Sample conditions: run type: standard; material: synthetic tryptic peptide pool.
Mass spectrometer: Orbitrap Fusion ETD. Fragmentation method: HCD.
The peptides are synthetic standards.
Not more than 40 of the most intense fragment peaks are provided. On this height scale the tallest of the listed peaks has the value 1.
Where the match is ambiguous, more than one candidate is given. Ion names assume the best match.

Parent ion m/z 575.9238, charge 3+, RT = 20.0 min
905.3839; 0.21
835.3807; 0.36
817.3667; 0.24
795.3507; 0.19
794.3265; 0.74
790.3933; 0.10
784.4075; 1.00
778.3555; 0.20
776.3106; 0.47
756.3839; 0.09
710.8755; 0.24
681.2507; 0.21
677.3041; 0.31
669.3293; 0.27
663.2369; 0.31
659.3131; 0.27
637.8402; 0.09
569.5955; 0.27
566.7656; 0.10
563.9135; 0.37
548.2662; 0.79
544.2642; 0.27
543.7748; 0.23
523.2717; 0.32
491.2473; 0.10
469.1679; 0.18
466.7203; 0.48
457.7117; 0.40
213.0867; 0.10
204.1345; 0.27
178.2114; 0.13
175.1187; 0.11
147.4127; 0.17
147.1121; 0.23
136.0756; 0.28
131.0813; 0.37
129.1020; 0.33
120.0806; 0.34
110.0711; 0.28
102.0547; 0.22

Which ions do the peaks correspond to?
y1 +K: 147.1121
y2 +G: 204.1345
y5 +GTE: 491.2473
y6 +G: 548.2662
y7 +E: 677.3041
y8 +T: 778.3555
y9 +G: 835.3807
y10²⁺ +P: 466.7203
y11²⁺ +L: 523.2717
b4: 469.1679
b6 +PD: 681.2507
b7 +L: 794.3265
y1-H2O: 129.1020
y7-H2O: 659.3131
y9-H2O: 817.3667
y10-H2O²⁺: 457.7117
b6-H2O: 663.2369
b7-H2O: 776.3106
a1: 102.0547
internal-PD: 213.0867
imm H: 110.0711

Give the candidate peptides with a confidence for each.
EDSHPDLPGTEGGTEGK
Confidence: 0.99

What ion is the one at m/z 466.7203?
At m/z 466.7203 the ion is y10²⁺, which denotes the last 10 residues (PGTEGGTEGK), charge 2+.

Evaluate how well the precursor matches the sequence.
That is an error of +0.4 ppm, since the calculated m/z is 575.9236.

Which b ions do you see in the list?
b4, b6 and b7.

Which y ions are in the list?
y1, y2, y5, y6, y7, y8, y9, y10 and y11.